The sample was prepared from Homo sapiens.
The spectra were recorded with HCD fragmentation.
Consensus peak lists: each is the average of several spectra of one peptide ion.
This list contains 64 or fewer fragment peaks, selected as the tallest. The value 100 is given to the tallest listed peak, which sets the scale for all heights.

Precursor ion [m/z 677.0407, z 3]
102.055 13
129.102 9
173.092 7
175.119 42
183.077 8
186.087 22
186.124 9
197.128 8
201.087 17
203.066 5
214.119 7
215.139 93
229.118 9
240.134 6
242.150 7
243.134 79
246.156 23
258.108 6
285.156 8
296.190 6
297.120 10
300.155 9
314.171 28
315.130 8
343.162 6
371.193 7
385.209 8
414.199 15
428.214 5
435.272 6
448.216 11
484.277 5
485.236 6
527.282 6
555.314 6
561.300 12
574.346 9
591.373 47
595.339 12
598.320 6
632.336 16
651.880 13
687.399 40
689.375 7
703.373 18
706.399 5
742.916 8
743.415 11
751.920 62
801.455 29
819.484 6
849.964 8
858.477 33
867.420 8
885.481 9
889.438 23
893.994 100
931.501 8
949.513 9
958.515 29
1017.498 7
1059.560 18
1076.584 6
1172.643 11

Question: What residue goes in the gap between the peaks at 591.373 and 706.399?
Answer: Here the gap is 115.026, a match for aspartate (D) with its residue mass of 115.027.

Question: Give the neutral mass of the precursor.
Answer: Taking the proton mass 1.00728 off the m/z and then multiplying by 3 gives 2028.100 Da.

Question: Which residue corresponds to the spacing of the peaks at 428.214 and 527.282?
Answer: The gap is 99.068, which matches valine (V), residue mass 99.068.

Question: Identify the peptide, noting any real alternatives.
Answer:
- LEANVEALIQEIDFLRR [0.99]

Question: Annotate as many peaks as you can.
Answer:
* 175.12 = y1
* 591.37 = y4
* 296.19 = y4 2+
* 706.40 = y5
* 819.48 = y6
* 1076.58 = y8
* 595.34 = y9 2+
* 651.88 = y10 2+
* 687.40 = y11 2+
* 751.92 = y12 2+
* 801.46 = y13 2+
* 858.48 = y14 2+
* 893.99 = y15 2+
* 958.52 = y16 2+
* 243.13 = b2
* 314.17 = b3
* 428.21 = b4
* 527.28 = b5
* 574.35 = y4-NH3
* 689.38 = y5-NH3
* 931.50 = y7-NH3
* 1059.56 = y8-NH3
* 1172.64 = y9-NH3
* 742.92 = y12-H2O 2+
* 849.96 = y14-NH3 2+
* 885.48 = y15-NH3 2+
* 949.51 = y16-H2O 2+
* 215.14 = a2
* 173.09 = internal EA-CO
* 183.08 = internal EA-H2O
* 186.09 = internal AN
* 186.12 = internal NV-CO
* 201.09 = internal EA
* 214.12 = internal NV
* 229.12 = internal VE
* 242.15 = internal IQ
* 258.11 = internal QE
* 285.16 = internal ANV
* 297.12 = internal EAN-H2O
* 300.16 = internal VEA
* 315.13 = internal EAN
* 343.16 = internal NVE
* 371.19 = internal IQE
* 414.20 = internal EANV
* 484.28 = internal LIQE
* 102.06 = imm E
* 743.42 = y12-H2O 2+ isotope